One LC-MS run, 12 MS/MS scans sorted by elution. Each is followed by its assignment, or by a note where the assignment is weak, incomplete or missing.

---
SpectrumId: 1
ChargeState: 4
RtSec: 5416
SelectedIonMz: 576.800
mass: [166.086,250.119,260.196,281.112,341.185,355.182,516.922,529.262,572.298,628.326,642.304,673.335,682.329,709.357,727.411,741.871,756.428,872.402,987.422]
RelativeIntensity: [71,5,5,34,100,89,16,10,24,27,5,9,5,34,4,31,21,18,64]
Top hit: RVVC(cam)GHIGGMSEHKGYYLLK (0.90)
Fragment matches: y2 (260.196), b6++ (355.182), b14+++ (516.922), b5 (572.298), b12++ (642.304), b18+++ (682.329), b6 (709.357), y13++ (741.871), y6 (756.428)

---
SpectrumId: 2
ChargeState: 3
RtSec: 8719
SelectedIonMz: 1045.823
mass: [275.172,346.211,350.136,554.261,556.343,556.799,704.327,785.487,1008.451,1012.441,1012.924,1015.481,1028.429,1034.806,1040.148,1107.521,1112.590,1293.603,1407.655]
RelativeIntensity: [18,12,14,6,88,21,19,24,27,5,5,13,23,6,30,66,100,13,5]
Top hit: AYDVHDGHLVWNWDSNNPDDTKPLAAGK (0.90)
Fragment matches: y3 (275.172), y4 (346.211), b3 (350.136), b10++ (554.261), y6 (556.343), y11++ (556.799), b12++ (704.327), y8 (785.487), b9 (1008.451), b17++ (1012.441), p-NH3+++ (1040.148), b10 (1107.521), y11 (1112.590), b11 (1293.603), b12 (1407.655)

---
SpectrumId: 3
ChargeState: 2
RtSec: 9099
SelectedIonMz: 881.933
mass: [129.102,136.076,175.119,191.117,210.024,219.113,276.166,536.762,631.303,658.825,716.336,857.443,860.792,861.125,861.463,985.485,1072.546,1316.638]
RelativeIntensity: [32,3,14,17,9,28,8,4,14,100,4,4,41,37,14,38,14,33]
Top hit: AFLDPFSPEKPEETR (0.99)
Fragment matches: y1 (175.119), a2 (191.117), b2 (219.113), y2 (276.166), y9++ (536.762), y5 (631.303), y11++ (658.825), y12++ (716.336), y8 (985.485), y9 (1072.546), y11 (1316.638)

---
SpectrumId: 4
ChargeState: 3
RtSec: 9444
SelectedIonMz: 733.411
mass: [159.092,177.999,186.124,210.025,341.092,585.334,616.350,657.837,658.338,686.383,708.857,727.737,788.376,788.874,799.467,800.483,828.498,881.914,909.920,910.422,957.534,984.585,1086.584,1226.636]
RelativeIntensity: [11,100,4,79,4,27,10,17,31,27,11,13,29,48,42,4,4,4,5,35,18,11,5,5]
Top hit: RASILSSIEEQGKLTPELAR (0.90)
Fragment matches: y5 (585.334), y6 (686.383), p-NH3+++ (727.737), y7 (799.467), b8 (828.498), b9 (957.534), y9 (984.585), b10 (1086.584)

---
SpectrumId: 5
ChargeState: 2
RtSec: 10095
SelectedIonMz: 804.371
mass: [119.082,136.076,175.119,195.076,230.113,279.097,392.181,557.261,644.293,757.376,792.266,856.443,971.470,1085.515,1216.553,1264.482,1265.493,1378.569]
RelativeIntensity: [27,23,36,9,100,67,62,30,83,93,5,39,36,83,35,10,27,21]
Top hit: YDLMNDVLSGGMHR (0.99)
Fragment matches: Imm-Y (136.076), y1 (175.119), b2 (279.097), b3 (392.181), y5 (557.261), y6 (644.293), y7 (757.376), y8 (856.443), y9 (971.470), y10 (1085.515), y11 (1216.553)

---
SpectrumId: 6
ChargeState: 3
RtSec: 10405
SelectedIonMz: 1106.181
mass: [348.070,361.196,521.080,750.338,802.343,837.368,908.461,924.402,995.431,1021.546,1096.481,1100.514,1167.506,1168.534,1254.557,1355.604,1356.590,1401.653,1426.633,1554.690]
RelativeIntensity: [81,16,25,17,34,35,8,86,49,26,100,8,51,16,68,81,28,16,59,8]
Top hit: HKDWIEVLGYEYGATQATSATASSSGGASSER (0.90)
Fragment matches: y8 (750.338), y9 (837.368), b7 (908.461), y10 (924.402), y11 (995.431), b8 (1021.546), y12 (1096.481), p-NH3+++ (1100.514), y13 (1167.506), y14 (1254.557), y15 (1355.604), y16 (1426.633), y17 (1554.690)

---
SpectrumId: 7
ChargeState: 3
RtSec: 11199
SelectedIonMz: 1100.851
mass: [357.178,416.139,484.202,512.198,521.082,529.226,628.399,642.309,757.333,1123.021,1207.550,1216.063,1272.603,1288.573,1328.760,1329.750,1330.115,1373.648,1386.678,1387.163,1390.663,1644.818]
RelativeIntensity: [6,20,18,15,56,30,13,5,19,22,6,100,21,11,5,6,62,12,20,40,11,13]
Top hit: GDNELIDIGEGSNVQDGTVMHTDMGSPLTLGK (0.60) or GDNELIDIGEGSNVQDGTVMHTDMGSPLTIGK (0.25)
I/L variants: identical fragment masses.
Fragment matches, taking the likeliest candidate: int NEL (357.178), b4 (416.139), b5-NH3 (512.198), b5 (529.226), y6 (628.399), b6 (642.309), b7 (757.333), y22++ (1123.021), y24-NH3++ (1207.550), y24++ (1216.063), y25++ (1272.603), y26++ (1330.115), y27++ (1386.678), y16 (1644.818)

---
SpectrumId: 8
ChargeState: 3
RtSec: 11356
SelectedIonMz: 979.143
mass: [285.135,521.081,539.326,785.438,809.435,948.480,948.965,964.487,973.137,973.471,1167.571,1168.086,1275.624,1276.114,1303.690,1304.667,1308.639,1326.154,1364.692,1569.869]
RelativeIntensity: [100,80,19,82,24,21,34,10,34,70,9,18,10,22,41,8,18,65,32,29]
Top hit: FHTTDYFKPSRPFNADDVLFTFNR (0.60) or something unlisted (0.40)
Fragment matches: b2 (285.135), y16++ (948.480), p-H2O+++ (973.137), p-NH3+++ (973.471), y19++ (1167.571), y21++ (1275.624), y22++ (1326.154)

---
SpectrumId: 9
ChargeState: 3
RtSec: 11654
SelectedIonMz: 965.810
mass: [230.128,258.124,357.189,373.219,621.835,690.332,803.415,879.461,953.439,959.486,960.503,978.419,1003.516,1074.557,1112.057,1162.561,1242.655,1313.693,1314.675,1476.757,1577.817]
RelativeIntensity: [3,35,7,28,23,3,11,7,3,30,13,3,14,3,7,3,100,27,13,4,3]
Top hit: WAVSQSGFDPATATYAPAATVLSHYQR (0.90)
Fragment matches: a2 (230.128), b2 (258.124), b3 (357.189), y11++ (621.835), y5 (690.332), y6 (803.415), y18++ (959.486), b9 (978.419), y8 (1003.516), y9 (1074.557), y22++ (1162.561), y11 (1242.655), y12 (1313.693), y13 (1476.757), y14 (1577.817)

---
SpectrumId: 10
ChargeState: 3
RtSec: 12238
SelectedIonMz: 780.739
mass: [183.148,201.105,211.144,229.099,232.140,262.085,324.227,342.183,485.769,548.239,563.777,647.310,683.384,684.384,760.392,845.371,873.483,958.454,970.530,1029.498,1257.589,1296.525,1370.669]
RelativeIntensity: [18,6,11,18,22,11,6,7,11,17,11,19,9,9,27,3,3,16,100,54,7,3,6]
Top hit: TEVHYGSALAPMLPILVSNDGR (0.99)
Fragment matches: int LP-CO (183.148), int PM-CO (201.105), int LP (211.144), int PM (229.099), y2 (232.140), int LPI (324.227), int PML (342.183), y9++ (485.769), y5 (548.239), b11++ (563.777), y6 (647.310), y7 (760.392), b8 (845.371), y8 (873.483), b9 (958.454), y9 (970.530), b10 (1029.498), b12 (1257.589), b13 (1370.669)

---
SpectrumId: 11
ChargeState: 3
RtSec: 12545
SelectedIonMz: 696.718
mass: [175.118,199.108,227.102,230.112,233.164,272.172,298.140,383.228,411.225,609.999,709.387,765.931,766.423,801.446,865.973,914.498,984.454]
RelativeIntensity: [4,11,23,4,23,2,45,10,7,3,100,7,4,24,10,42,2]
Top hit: FIPEALPLFAPNVNSFRR (0.90)
Fragment matches: y1 (175.118), int PE-CO (199.108), int PE (227.102), a2 (233.164), int PEA (298.140), int IPEA (411.225), y16+++ (609.999), y12++ (709.387), y13++ (765.931), y14++ (801.446), y15++ (865.973), y16++ (914.498)

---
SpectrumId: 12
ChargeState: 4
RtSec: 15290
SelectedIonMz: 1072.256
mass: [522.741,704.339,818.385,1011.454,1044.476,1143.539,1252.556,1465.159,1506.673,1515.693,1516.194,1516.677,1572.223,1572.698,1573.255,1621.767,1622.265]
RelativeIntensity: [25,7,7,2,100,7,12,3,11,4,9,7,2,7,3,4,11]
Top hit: GAC(cam)NYLC(cam)KPADADDVLAALLSEHTDLDTLVPENPMSVDR (0.60) or something unlisted (0.40)
Fragment matches: y9++ (522.741), y6 (704.339), y7 (818.385), y9 (1044.476), y10 (1143.539), b27++ (1465.159), b28-H2O++ (1506.673), b28++ (1515.693), b28++ isotope (1516.194), b29++ (1572.223), b30++ (1621.767), b30++ isotope (1622.265)

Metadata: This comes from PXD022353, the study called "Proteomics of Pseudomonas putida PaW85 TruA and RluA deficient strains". Organism(s): Pseudomonas putida KT2440. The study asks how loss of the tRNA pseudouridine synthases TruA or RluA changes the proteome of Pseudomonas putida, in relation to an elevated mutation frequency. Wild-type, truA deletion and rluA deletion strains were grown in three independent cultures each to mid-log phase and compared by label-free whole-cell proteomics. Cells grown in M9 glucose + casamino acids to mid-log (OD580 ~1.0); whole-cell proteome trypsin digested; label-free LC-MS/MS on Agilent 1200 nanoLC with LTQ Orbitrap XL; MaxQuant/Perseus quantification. Conditions of this sample: strain: PaW85 (KT2440 isogenic); material: whole cells; genotype: rluA deletion; medium: M9 glucose + casamino acids; time: mid-log phase. Protease for the digest: trypsin. Measurements were performed with LTQ Orbitrap XL as the instrument.